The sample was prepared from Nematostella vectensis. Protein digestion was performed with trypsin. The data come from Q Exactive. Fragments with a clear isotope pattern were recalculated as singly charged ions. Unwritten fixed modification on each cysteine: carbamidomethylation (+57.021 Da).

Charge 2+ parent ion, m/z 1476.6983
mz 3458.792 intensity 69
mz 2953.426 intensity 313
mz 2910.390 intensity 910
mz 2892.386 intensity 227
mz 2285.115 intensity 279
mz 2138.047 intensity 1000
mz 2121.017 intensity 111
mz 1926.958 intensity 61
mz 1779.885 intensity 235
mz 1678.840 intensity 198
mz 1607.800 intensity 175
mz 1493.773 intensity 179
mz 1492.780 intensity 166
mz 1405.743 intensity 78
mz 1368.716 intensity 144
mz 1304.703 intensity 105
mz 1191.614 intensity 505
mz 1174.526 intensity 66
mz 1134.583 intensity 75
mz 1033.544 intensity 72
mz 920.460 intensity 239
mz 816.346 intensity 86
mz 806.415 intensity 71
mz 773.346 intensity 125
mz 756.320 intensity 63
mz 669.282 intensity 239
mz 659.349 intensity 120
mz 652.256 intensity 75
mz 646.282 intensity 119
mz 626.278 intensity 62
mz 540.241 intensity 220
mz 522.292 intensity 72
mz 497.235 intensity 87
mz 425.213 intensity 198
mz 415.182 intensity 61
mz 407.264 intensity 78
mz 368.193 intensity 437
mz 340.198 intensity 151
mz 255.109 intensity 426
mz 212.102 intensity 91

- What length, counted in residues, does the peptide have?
  The peptide has 26 residues.

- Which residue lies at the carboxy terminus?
  Lysine (K).

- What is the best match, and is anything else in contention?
  [+42.0106]-PNLGDEFPNFTADSTIGTINFHDFIK 0.90

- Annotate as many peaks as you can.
  212.10 [PN internal], 407.26 [y3], 415.18 [LGDE internal], 522.29 [y4], 646.28 [PNFTAD internal], 659.35 [y5], 806.42 [y6], 920.46 [y7], 1033.54 [y8], 1134.58 [y9], 1191.61 [y10], 1304.70 [y11], 1405.74 [y12], 1492.78 [y13], 1493.77 [y13 13C], 1607.80 [y14], 1678.84 [y15], 1779.89 [y16], 1926.96 [y17], 2121.02 [y19-NH3], 2138.05 [y19], 2285.12 [y20]